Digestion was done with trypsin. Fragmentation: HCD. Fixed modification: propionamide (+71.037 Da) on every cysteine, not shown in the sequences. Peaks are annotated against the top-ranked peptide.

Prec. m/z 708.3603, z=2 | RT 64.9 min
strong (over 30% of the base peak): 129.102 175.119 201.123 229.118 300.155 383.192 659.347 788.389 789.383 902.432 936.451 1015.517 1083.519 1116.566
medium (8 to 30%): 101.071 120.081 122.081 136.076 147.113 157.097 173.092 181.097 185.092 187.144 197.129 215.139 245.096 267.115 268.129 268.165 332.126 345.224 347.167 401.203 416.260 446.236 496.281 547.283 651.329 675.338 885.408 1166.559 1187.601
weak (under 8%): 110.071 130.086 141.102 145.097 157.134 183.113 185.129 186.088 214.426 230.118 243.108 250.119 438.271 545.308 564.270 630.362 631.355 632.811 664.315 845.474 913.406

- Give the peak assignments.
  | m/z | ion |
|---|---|
| 175.119 | y1 +R |
| 345.224 | y3 +GL |
| 416.260 | y4 +A |
| 545.308 | y5 +E |
| 659.347 | y6 +N |
| 788.389 | y7 +E |
| 902.432 | y8 +N |
| 1015.517 | y9 +L |
| 1116.566 | y10 +T |
| 1187.601 | y11 +A |
| 229.118 | b2 +DL |
| 300.155 | b3 +A |
| 401.203 | b4 +T |
| 885.408 | y8-NH3 |
| 383.192 | b4-H2O |
| 496.281 | b5-H2O |
| 201.123 | a2 |
| 145.097 | AT-CO internal |
| 157.134 | LA-CO internal |
| 173.092 | AT internal |
| 185.129 | LA internal |
| 187.144 | TL-CO internal |
| 197.129 | TL-H2O internal |
| 215.139 | TL internal |

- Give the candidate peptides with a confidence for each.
  DLATLNENEAGLR, 0.99

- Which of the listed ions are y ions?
  y1, y3, y4, y5, y6, y7, y8, y9, y10 and y11.

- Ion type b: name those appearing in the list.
  b2, b3 and b4.